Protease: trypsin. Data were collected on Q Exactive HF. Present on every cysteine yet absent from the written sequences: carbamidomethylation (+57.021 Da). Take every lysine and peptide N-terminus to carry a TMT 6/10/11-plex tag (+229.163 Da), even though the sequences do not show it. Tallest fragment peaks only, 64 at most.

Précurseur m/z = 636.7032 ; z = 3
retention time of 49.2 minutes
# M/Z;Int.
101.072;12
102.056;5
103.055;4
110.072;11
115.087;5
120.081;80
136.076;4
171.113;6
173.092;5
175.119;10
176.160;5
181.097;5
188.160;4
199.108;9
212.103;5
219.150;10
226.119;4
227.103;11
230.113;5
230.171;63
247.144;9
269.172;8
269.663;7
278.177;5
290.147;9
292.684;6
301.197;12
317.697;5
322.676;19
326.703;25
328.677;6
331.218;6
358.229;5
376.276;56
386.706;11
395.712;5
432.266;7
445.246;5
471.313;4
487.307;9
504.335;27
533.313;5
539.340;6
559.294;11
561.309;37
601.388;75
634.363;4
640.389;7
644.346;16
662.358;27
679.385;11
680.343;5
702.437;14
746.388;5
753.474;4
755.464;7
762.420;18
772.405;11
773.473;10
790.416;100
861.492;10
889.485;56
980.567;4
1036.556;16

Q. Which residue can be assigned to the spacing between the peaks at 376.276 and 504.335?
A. The gap amounts to 128.059; the matching residue is glutamine (Q) at residue mass 128.059.

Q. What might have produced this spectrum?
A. TTETQVFVATPQK
Estimated confidence: 99%

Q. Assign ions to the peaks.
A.
m/z 376.276: y1
m/z 504.335: y2
m/z 601.388: y3
m/z 301.197: y3 2+
m/z 702.437: y4
m/z 773.473: y5
m/z 331.218: b1
m/z 432.266: b2
m/z 561.309: b3
m/z 662.358: b4
m/z 790.416: b5
m/z 889.485: b6
m/z 1036.556: b7
m/z 487.307: y2-NH3
m/z 292.684: y3-NH3 2+
m/z 755.464: y5-H2O
m/z 644.346: b4-H2O
m/z 772.405: b5-H2O
m/z 533.313: a3
m/z 634.363: a4
m/z 762.420: a5
m/z 861.492: a6
m/z 171.113: internal-VA
m/z 173.092: internal-AT
m/z 181.097: internal-TP-H2O
m/z 199.108: internal-TP
m/z 212.103: internal-TQ-H2O
m/z 219.150: internal-VF-CO
m/z 226.119: internal-PQ
m/z 230.113: internal-TQ
m/z 247.144: internal-VF
m/z 101.072: imm. Q
m/z 102.056: imm. E
m/z 120.081: imm. F
m/z 230.171: tag ion

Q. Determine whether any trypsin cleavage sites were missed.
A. It has none.

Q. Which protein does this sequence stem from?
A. Histidine--tRNA ligase, mitochondrial (Hars2, Q99KK9), residues 406 to 418.

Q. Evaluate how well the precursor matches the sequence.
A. Compared with the calculated m/z (636.6996), the error amounts to +5.7 ppm.